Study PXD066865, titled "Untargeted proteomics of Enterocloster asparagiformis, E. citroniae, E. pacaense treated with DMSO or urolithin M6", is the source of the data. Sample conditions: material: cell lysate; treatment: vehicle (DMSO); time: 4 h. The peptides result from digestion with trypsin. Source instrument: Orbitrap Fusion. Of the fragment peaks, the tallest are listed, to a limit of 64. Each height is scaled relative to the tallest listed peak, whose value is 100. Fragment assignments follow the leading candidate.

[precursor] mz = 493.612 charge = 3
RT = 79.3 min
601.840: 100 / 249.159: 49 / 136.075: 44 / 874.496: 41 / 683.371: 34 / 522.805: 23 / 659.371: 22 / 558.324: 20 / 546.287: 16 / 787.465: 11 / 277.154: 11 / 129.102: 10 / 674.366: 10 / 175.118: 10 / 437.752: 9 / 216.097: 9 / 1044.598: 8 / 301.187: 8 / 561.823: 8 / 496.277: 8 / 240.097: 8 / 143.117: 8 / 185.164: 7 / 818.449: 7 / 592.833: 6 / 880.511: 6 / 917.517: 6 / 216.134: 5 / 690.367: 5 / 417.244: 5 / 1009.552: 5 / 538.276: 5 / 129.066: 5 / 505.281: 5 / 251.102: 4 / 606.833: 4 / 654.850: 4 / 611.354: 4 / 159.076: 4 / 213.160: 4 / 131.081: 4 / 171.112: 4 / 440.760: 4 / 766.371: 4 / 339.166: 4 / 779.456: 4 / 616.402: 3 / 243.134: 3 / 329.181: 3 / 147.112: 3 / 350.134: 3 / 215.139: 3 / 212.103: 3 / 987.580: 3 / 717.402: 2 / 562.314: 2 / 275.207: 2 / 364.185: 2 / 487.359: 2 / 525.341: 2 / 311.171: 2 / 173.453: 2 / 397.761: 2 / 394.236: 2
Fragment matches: 129.066 internal-AG, 131.081 internal-SA-CO, 136.075 imm Y, 143.117 internal-GI-CO, 159.076 internal-SA, 171.112 internal-GI, 175.118 y1, 215.139 internal-IE-CO, 216.097 internal-SAG, 216.134 internal-SK, 243.134 internal-IE, 249.159 a2, 251.102 internal-YS, 277.154 b2, 329.181 internal-SAGI, 364.185 b3, 394.236 y6^2, 417.244 y3, 437.752 y7^2, 522.805 y9^2, 546.287 y4, 558.324 y10^2, 592.833 y11-H2O^2, 601.840 y11^2, 659.371 y5, 674.366 y12-H2O^2, 683.371 y12^2, 787.465 y6, 874.496 y7, 987.580 y8, 1044.598 y9
Peptide: LYSAGISKIEIER - high, 99%
Modifications: none; Chemical formula: C66H111N17O21; Theoretical neutral mass: 1477.8140 Da; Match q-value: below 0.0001; Protein match: Small ribosomal subunit protein uS3 (rpsC, C0CVI0); Position in protein: 46-58; Precursor neutral mass: 1477.814 Da; Order taken from the database: I11-E12